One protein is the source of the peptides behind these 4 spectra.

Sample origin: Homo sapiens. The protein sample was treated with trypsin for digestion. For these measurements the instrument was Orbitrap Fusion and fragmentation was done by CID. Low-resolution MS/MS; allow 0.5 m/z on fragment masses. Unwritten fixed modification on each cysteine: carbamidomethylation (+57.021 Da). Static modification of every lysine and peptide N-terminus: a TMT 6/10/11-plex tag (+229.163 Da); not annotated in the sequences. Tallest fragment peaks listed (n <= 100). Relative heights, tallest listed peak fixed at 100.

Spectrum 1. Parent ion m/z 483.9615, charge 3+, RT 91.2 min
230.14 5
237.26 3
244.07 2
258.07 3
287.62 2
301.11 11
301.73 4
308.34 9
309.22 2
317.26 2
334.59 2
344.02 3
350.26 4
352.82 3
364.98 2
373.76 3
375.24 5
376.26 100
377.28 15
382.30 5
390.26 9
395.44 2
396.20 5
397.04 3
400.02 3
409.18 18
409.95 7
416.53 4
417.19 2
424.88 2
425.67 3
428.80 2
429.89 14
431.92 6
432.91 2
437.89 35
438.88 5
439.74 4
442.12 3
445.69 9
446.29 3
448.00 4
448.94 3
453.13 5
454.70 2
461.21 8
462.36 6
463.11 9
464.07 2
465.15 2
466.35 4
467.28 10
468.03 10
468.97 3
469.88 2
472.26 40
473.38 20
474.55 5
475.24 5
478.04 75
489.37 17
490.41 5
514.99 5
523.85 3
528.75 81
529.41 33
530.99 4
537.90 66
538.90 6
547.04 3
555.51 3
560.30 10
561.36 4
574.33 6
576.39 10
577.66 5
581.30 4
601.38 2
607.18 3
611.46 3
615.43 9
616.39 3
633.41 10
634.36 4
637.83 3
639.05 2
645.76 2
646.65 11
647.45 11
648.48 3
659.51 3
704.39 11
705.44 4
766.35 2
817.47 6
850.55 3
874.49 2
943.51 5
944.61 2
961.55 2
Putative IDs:
* TSATGGLGSIK - firm
Labelled peaks: y1 = 376.26; y2 = 489.37; y3 = 576.39; y4 = 633.41; y10(2+) = 560.30; b5 = 647.45; b6 = 704.39; b7 = 817.47; b7(2+) = 409.18; b8 = 874.49; b8(2+) = 437.89; b10(2+) = 537.90; y4-H2O = 615.43; b10-H2O(2+) = 528.75; a2 = 390.26; a3 = 461.21; precursor-H2O(3+) = 478.04; y1+i = 377.28; y2+i = 490.41; y4+i = 634.36; b5+i = 648.48; b6+i = 705.44

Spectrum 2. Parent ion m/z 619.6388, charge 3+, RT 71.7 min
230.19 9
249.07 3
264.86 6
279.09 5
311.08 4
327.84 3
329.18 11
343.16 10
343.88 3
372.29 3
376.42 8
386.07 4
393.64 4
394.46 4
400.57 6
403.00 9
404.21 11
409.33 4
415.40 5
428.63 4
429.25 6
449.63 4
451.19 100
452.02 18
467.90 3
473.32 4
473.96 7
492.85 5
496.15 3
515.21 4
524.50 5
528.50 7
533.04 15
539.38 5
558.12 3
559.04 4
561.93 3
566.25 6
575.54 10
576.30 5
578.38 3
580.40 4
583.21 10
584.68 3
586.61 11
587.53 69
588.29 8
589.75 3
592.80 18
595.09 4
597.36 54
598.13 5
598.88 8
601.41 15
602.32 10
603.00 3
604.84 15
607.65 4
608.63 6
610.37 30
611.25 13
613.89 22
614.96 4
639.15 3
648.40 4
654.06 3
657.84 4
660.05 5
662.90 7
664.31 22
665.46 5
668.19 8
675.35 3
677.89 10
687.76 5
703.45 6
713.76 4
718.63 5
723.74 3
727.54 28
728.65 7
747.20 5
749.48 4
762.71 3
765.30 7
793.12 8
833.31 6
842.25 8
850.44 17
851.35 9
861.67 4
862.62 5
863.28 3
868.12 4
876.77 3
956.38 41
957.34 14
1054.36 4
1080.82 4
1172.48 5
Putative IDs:
* RVAETDYEMETQR - firm
Labelled peaks: y3 = 404.21; y5 = 664.31; y6 = 793.12; y7 = 956.38; y9 = 1172.48; y9(2+) = 586.61; b4(2+) = 343.16; b6(2+) = 451.19; b8(2+) = 597.36; y11-H2O(2+) = 677.89; b7(2+) or y4 = 533.04; b10(2+) or y12-H2O(2+) = 727.54; precursor-H2O(3+) = 613.89; y5+i = 665.46; y7+i = 957.34

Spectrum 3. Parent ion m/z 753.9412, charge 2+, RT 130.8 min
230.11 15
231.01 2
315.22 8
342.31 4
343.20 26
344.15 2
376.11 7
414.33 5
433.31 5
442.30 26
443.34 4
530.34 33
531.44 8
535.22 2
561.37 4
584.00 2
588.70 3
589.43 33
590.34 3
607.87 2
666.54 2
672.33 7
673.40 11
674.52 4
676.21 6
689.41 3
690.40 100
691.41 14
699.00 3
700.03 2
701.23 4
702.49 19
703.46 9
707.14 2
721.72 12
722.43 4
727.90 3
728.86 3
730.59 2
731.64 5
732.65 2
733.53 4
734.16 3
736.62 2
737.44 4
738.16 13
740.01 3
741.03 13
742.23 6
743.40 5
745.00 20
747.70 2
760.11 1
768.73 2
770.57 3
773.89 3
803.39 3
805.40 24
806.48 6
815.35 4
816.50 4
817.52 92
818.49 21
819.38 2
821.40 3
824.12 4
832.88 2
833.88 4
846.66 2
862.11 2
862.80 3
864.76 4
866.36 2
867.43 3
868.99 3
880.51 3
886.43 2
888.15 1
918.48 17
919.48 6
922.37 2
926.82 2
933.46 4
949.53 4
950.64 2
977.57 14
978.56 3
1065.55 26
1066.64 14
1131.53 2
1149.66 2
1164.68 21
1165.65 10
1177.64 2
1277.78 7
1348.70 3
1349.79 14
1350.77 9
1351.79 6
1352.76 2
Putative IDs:
* LVFIDCPGK - firm
Labelled peaks: y2 = 433.31; y3 = 530.34; y4 = 690.40; y5 = 805.40; y6 = 918.48; y7 = 1065.55; y8 = 1164.68; b1 = 343.20; b2 = 442.30; b3 = 589.43; b4 = 702.49; b5 = 817.52; b6 = 977.57; y4-H2O = 672.33; y4-NH3 = 673.40; a1 = 315.22; a2 = 414.33; a3 = 561.37; a6 = 949.53; precursor-H2O(2+) = 745.00; b2+i = 443.34; y3+i = 531.44; b3+i = 590.34; y4+i = 691.41; b4+i = 703.46; y5+i = 806.48; b5+i = 818.49; y6+i = 919.48; b6+i = 978.56; y7+i = 1066.64; y8+i = 1165.65

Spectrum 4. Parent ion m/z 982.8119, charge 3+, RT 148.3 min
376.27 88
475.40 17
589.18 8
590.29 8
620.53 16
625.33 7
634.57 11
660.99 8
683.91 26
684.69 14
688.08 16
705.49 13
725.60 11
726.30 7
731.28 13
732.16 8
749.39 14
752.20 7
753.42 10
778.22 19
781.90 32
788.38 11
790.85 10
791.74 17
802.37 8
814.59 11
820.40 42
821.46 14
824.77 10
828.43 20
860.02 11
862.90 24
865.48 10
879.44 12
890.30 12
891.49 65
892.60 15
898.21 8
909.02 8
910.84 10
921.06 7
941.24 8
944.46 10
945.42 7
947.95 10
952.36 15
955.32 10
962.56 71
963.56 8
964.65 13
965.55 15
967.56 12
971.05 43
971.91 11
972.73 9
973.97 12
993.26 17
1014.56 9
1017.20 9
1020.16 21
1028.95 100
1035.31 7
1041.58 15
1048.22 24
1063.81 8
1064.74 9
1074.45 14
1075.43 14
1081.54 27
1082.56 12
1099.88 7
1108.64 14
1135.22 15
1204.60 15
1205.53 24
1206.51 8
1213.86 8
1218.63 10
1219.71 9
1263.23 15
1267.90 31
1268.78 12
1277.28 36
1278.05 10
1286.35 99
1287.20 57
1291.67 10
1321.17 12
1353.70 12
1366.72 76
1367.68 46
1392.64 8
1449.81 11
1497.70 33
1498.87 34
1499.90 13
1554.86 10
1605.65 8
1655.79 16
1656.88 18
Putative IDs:
* MVEYLTDWVMGTSNQAADDDVK - firm
Labelled peaks: y1 = 376.27; y2 = 475.40; y3 = 590.29; y4 = 705.49; y5 = 820.40; y6 = 891.49; y7 = 962.56; y9 = 1204.60; y10 = 1291.67; y11 = 1392.64; y12 = 1449.81; y12(2+) = 725.60; y13(2+) = 790.85; y17(2+) = 1041.58; b5 = 865.48; b7 = 1081.54; b9 = 1366.72; b10 = 1497.70; b11 = 1554.86; b11(2+) = 778.22; b12 = 1655.79; b12(2+) = 828.43; b15(2+) = 993.26; b16(2+) = 1028.95; b21(2+) = 1286.35; y5-H2O = 802.37; y7-H2O = 944.46; y13-H2O(2+) = 781.90; b13-H2O(2+) = 862.90; b21-H2O(2+) = 1277.28; y5+i = 821.46; y6+i = 892.60; y7-H2O+i = 945.42; y7+i = 963.56; b7+i = 1082.56; b9+i = 1367.68; b10+i = 1498.87; b12+i = 1656.88

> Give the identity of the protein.
Neurofibromin (NF1, P21359).